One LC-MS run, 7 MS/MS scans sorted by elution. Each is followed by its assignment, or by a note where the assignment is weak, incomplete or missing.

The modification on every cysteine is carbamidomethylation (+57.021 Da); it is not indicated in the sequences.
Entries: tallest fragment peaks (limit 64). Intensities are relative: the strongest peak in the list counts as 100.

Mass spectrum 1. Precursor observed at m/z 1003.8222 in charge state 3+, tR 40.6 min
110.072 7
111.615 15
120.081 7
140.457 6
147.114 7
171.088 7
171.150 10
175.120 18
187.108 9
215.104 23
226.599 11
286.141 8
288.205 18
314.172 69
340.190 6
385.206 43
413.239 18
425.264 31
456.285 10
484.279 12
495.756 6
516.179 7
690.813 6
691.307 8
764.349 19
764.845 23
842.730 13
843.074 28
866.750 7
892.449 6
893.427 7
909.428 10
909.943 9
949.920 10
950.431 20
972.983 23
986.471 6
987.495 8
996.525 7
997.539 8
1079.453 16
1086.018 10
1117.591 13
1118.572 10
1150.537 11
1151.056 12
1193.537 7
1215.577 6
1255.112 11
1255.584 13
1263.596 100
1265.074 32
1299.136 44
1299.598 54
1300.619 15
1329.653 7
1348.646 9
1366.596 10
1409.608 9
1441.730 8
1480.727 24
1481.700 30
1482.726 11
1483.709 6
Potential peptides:
#1 VDVVAPEQ[+0.9840]CPEEGRLPDAGPPSPADHLR	0.90
Calculated mass: 3008.4298 Da
Error: +5.0 ppm
Precursor neutral mass: 3008.445 Da
Interpreted peaks:
110.072 7 H immonium
111.615 15 ?
120.081 7 ?
140.457 6 ?
147.114 7 ?
171.088 7 ?
171.150 10 ?
175.120 18 y1
187.108 9 a2
215.104 23 b2
226.599 11 ?
286.141 8 ?
288.205 18 y2
314.172 69 b3
340.190 6 ?
385.206 43 ?
413.239 18 b4
425.264 31 y3
456.285 10 a5
484.279 12 b5
495.756 6 ?
516.179 7 int PEQ[+0.9840]C
690.813 6 ?
691.307 8 ?
764.349 19 ?
764.845 23 ?
842.730 13 ?
843.074 28 ?
866.750 7 ?
892.449 6 y8
893.427 7 ?
909.428 10 ?
909.943 9 ?
949.920 10 ?
950.431 20 ?
972.983 23 ?
986.471 6 ?
987.495 8 ?
996.525 7 ?
997.539 8 ?
1079.453 16 ?
1086.018 10 y20++
1117.591 13 y11
1118.572 10 ?
1150.537 11 y21++
1151.056 12 ?
1193.537 7 ?
1215.577 6 y12-NH3
1255.112 11 ?
1255.584 13 ?
1263.596 100 y23++
1265.074 32 ?
1299.136 44 ?
1299.598 54 ?
1300.619 15 ?
1329.653 7 y13
1348.646 9 y25++
1366.596 10 ?
1409.608 9 ?
1441.730 8 ?
1480.727 24 ?
1481.700 30 ?
1482.726 11 ?
1483.709 6 ?

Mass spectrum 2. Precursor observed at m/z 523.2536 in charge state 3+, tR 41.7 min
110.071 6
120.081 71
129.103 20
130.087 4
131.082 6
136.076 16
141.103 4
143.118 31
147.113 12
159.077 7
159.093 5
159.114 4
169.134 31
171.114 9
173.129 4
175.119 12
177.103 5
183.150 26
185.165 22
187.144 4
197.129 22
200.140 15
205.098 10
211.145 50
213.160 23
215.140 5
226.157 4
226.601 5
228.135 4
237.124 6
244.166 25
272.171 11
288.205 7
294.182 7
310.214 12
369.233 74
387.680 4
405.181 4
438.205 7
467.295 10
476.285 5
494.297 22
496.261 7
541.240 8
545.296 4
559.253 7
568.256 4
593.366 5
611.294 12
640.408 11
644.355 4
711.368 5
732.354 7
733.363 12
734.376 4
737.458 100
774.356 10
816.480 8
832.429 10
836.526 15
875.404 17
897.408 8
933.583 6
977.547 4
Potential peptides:
#1 YDMLGITYDSHPR	0.75
Precursor neutral mass: 1566.739 Da
Interpreted peaks:
110.071 6 H immonium
120.081 71 ?
129.103 20 ?
130.087 4 ?
131.082 6 ?
136.076 16 Y immonium
141.103 4 ?
143.118 31 ?
147.113 12 ?
159.077 7 ?
159.093 5 ?
159.114 4 ?
169.134 31 ?
171.114 9 ?
173.129 4 ?
175.119 12 y1
177.103 5 ?
183.150 26 ?
185.165 22 ?
187.144 4 ?
197.129 22 ?
200.140 15 ?
205.098 10 ?
211.145 50 ?
213.160 23 ?
215.140 5 ?
226.157 4 ?
226.601 5 ?
228.135 4 ?
237.124 6 ?
244.166 25 ?
272.171 11 y2
288.205 7 ?
294.182 7 ?
310.214 12 ?
369.233 74 ?
387.680 4 y6++
405.181 4 ?
438.205 7 y7++
467.295 10 ?
476.285 5 ?
494.297 22 ?
496.261 7 y4
541.240 8 ?
545.296 4 ?
559.253 7 ?
568.256 4 ?
593.366 5 ?
611.294 12 y5
640.408 11 ?
644.355 4 ?
711.368 5 ?
732.354 7 ?
733.363 12 ?
734.376 4 ?
737.458 100 ?
774.356 10 y6
816.480 8 ?
832.429 10 ?
836.526 15 ?
875.404 17 y7
897.408 8 ?
933.583 6 ?
977.547 4 ?

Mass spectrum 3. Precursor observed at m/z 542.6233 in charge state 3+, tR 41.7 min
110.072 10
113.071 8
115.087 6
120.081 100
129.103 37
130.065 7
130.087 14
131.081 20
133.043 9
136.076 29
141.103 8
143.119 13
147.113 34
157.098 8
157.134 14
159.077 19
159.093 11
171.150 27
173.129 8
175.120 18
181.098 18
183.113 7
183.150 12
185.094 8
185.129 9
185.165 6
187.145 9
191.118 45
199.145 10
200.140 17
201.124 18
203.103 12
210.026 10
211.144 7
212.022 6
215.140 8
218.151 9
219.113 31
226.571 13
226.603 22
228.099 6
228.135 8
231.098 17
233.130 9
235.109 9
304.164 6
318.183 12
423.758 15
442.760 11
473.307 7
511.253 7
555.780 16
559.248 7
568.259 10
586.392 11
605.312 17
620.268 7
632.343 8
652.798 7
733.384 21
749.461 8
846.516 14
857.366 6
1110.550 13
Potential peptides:
#1 TEISSSSSPYAIALAK selected as M+1	0.90
Calculated mass: 1623.8356 Da
Precursor neutral mass: 1624.848 Da (M+1 peak)
Interpreted peaks:
110.072 10 ?
113.071 8 ?
115.087 6 ?
120.081 100 ?
129.103 37 y1-H2O
130.065 7 ?
130.087 14 y1-NH3
131.081 20 ?
133.043 9 ?
136.076 29 Y immonium
141.103 8 ?
143.119 13 ?
147.113 34 y1
157.098 8 ?
157.134 14 ?
159.077 19 ?
159.093 11 ?
171.150 27 ?
173.129 8 ?
175.120 18 ?
181.098 18 ?
183.113 7 ?
183.150 12 ?
185.094 8 ?
185.129 9 ?
185.165 6 ?
187.145 9 ?
191.118 45 ?
199.145 10 ?
200.140 17 y2-H2O
201.124 18 y2-NH3
203.103 12 a2
210.026 10 ?
211.144 7 ?
212.022 6 ?
215.140 8 ?
218.151 9 y2
219.113 31 ?
226.571 13 ?
226.603 22 ?
228.099 6 ?
228.135 8 ?
231.098 17 b2
233.130 9 ?
235.109 9 ?
304.164 6 ?
318.183 12 ?
423.758 15 y8++
442.760 11 ?
473.307 7 ?
511.253 7 ?
555.780 16 ?
559.248 7 ?
568.259 10 ?
586.392 11 y6
605.312 17 ?
620.268 7 ?
632.343 8 y13-H2O++
652.798 7 ?
733.384 21 ?
749.461 8 y7
846.516 14 y8
857.366 6 ?
1110.550 13 ?

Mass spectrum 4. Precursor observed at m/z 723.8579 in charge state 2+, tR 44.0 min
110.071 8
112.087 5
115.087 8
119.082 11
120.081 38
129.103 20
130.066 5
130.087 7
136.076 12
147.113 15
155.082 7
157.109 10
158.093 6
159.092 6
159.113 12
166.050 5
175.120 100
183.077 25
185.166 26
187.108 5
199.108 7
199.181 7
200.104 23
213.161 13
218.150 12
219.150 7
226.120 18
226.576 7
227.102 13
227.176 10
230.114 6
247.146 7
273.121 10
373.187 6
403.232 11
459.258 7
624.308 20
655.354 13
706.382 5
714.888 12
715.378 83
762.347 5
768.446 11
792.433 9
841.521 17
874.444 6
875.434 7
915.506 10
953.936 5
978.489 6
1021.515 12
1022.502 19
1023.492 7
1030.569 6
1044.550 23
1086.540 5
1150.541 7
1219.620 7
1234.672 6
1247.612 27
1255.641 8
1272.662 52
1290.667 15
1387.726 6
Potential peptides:
#1 AQPQFLNDWQ[+0.9840]AK	0.60
#2 AQPQFLN[+0.9840]DWQAK	0.35
These differ only in where the modification sits.
Protein: Magnesium-protoporphyrin IX monomethyl ester [oxidative] cyclase, chloroplastic (CRD1, Q9M591)
Precursor neutral mass: 1445.701 Da
Interpreted peaks for the first candidate:
110.071 8 ?
112.087 5 ?
115.087 8 ?
119.082 11 ?
120.081 38 F immonium
129.103 20 y1-H2O
130.066 5 ?
130.087 7 y1-NH3
136.076 12 ?
147.113 15 y1
155.082 7 ?
157.109 10 ?
158.093 6 ?
159.092 6 W immonium
159.113 12 ?
166.050 5 ?
175.120 100 ?
183.077 25 b2-NH3
185.166 26 ?
187.108 5 ?
199.108 7 ?
199.181 7 ?
200.104 23 b2
213.161 13 ?
218.150 12 y2
219.150 7 ?
226.120 18 ?
226.576 7 ?
227.102 13 ?
227.176 10 ?
230.114 6 ?
247.146 7 ?
273.121 10 ?
373.187 6 int PQF
403.232 11 ?
459.258 7 ?
624.308 20 y10++
655.354 13 ?
706.382 5 ?
714.888 12 ?
715.378 83 ?
762.347 5 y6
768.446 11 ?
792.433 9 ?
841.521 17 ?
874.444 6 ?
875.434 7 y7
915.506 10 ?
953.936 5 ?
978.489 6 ?
1021.515 12 ?
1022.502 19 y8
1023.492 7 ?
1030.569 6 ?
1044.550 23 ?
1086.540 5 ?
1150.541 7 ?
1219.620 7 ?
1234.672 6 ?
1247.612 27 y10
1255.641 8 ?
1272.662 52 ?
1290.667 15 ?
1387.726 6 ?

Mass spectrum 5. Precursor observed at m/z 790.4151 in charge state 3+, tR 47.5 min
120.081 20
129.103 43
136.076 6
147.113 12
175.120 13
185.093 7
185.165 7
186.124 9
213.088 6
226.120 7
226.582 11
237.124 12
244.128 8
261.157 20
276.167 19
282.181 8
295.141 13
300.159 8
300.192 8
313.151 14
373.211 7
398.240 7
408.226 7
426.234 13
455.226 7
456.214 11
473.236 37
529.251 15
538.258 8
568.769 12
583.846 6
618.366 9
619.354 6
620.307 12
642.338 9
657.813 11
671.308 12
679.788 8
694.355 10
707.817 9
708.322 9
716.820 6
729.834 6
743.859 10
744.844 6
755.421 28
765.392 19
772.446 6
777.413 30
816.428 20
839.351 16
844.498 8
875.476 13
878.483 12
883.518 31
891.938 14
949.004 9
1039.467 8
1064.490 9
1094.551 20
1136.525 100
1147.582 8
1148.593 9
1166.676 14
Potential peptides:
#1 RWADIIKPGSVNTDPVFPN[+0.9840]NK	0.80
#2 RWADIIKPGSVNTDPVFPNN[+0.9840]K	0.05
These differ only in where the modification sits.
Precursor neutral mass: 2368.223 Da
Interpreted peaks for the first candidate:
120.081 20 F immonium
129.103 43 y1-H2O
136.076 6 ?
147.113 12 y1
175.120 13 ?
185.093 7 ?
185.165 7 ?
186.124 9 ?
213.088 6 ?
226.120 7 ?
226.582 11 ?
237.124 12 y4++
244.128 8 y2-NH3
261.157 20 y2
276.167 19 ?
282.181 8 ?
295.141 13 ?
300.159 8 int ADI
300.192 8 ?
313.151 14 ?
373.211 7 ?
398.240 7 ?
408.226 7 ?
426.234 13 ?
455.226 7 y4-H2O
456.214 11 y4-NH3
473.236 37 y4
529.251 15 b4
538.258 8 ?
568.769 12 ?
583.846 6 ?
618.366 9 ?
619.354 6 ?
620.307 12 y5
642.338 9 b5
657.813 11 y12-H2O++
671.308 12 ?
679.788 8 ?
694.355 10 ?
707.817 9 ?
708.322 9 ?
716.820 6 ?
729.834 6 ?
743.859 10 y14++
744.844 6 ?
755.421 28 b6
765.392 19 ?
772.446 6 ?
777.413 30 b14++
816.428 20 y7
839.351 16 ?
844.498 8 ?
875.476 13 b16++
878.483 12 ?
883.518 31 b7
891.938 14 ?
949.004 9 b17++
1039.467 8 ?
1064.490 9 ?
1094.551 20 ?
1136.525 100 ?
1147.582 8 ?
1148.593 9 ?
1166.676 14 ?

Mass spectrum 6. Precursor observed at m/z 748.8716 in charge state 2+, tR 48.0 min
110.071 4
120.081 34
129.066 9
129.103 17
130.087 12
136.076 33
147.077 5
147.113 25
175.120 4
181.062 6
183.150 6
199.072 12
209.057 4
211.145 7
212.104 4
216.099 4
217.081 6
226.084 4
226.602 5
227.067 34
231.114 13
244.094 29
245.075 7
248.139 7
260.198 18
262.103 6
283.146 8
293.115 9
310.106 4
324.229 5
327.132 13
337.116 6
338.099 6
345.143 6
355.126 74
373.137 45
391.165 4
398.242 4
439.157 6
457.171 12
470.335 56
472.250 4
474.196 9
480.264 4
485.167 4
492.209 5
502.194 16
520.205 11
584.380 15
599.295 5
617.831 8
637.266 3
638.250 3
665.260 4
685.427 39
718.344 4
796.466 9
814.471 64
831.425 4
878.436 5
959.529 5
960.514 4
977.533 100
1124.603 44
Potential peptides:
#1 Q[+0.9840]DQFYETNPLLK	0.65
#2 QDQ[+0.9840]FYETNPLLK	0.35
These differ only in where the modification sits.
Precursor neutral mass: 1495.729 Da
Interpreted peaks for the first candidate:
110.071 4 ?
120.081 34 F immonium
129.066 9 ?
129.103 17 y1-H2O
130.087 12 y1-NH3
136.076 33 Y immonium
147.077 5 ?
147.113 25 y1
175.120 4 ?
181.062 6 ?
183.150 6 int PL-CO
199.072 12 ?
209.057 4 ?
211.145 7 int PL
212.104 4 int NP
216.099 4 int TN
217.081 6 a2
226.084 4 ?
226.602 5 ?
227.067 34 b2-H2O
231.114 13 ?
244.094 29 int DQ
245.075 7 b2
248.139 7 ?
260.198 18 y2
262.103 6 ?
283.146 8 ?
293.115 9 int YE
310.106 4 ?
324.229 5 int PLL
327.132 13 ?
337.116 6 ?
338.099 6 ?
345.143 6 a3
355.126 74 b3-H2O
373.137 45 b3
391.165 4 int DQF
398.242 4 ?
439.157 6 ?
457.171 12 ?
470.335 56 y4
472.250 4 ?
474.196 9 ?
480.264 4 y8-H2O++
485.167 4 ?
492.209 5 a4
502.194 16 b4-H2O
520.205 11 b4
584.380 15 y5
599.295 5 ?
617.831 8 y10-H2O++
637.266 3 ?
638.250 3 ?
665.260 4 b5-H2O
685.427 39 y6
718.344 4 ?
796.466 9 y7-H2O
814.471 64 y7
831.425 4 ?
878.436 5 ?
959.529 5 y8-H2O
960.514 4 y8-NH3
977.533 100 y8
1124.603 44 y9

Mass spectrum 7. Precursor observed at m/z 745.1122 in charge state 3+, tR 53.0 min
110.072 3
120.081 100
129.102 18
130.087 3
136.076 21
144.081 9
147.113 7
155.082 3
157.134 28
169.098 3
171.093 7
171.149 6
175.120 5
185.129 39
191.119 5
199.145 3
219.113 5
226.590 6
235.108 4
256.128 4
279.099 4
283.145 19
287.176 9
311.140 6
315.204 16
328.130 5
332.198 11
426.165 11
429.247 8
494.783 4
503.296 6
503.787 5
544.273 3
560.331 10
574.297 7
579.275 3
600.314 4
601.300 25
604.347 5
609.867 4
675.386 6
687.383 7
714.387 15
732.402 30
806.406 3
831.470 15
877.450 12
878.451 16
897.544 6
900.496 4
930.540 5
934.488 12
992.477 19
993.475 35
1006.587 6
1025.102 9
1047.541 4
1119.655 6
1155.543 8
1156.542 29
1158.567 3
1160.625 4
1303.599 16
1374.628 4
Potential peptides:
#1 LAPGTPVRPTSILVVGATGTLGR	0.90
Calculated mass: 2232.2954 Da
Error: +8.7 ppm
Precursor neutral mass: 2232.315 Da
Interpreted peaks:
110.072 3 ?
120.081 100 ?
129.102 18 ?
130.087 3 ?
136.076 21 ?
144.081 9 ?
147.113 7 ?
155.082 3 ?
157.134 28 a2
169.098 3 ?
171.093 7 ?
171.149 6 ?
175.120 5 y1
185.129 39 b2
191.119 5 ?
199.145 3 ?
219.113 5 ?
226.590 6 ?
235.108 4 ?
256.128 4 int PGT
279.099 4 ?
283.145 19 ?
287.176 9 ?
311.140 6 ?
315.204 16 ?
328.130 5 ?
332.198 11 ?
426.165 11 ?
429.247 8 y4-NH3
494.783 4 ?
503.296 6 y5
503.787 5 ?
544.273 3 ?
560.331 10 ?
574.297 7 ?
579.275 3 ?
600.314 4 ?
601.300 25 ?
604.347 5 y6
609.867 4 ?
675.386 6 y7
687.383 7 ?
714.387 15 y8-H2O
732.402 30 y8
806.406 3 ?
831.470 15 y9
877.450 12 ?
878.451 16 ?
897.544 6 y18++
900.496 4 ?
930.540 5 y10
934.488 12 ?
992.477 19 ?
993.475 35 ?
1006.587 6 ?
1025.102 9 y21++
1047.541 4 ?
1119.655 6 ?
1155.543 8 ?
1156.542 29 ?
1158.567 3 ?
1160.625 4 ?
1303.599 16 ?
1374.628 4 ?

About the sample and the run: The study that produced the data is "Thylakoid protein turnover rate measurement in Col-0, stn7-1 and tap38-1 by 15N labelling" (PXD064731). Taxon: Arabidopsis thaliana. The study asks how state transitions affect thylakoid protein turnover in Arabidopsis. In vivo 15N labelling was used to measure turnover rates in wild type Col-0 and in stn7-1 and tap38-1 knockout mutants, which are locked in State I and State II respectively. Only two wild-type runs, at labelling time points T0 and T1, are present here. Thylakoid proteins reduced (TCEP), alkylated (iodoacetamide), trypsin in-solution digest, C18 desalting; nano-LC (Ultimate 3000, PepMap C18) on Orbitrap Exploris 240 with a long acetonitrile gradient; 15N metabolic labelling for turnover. Sample conditions: strain: Col-0; genotype: wild type; treatment: 15N metabolic labelling. For digestion, trypsin was used. Run on Orbitrap Exploris 240, fragmented with HCD.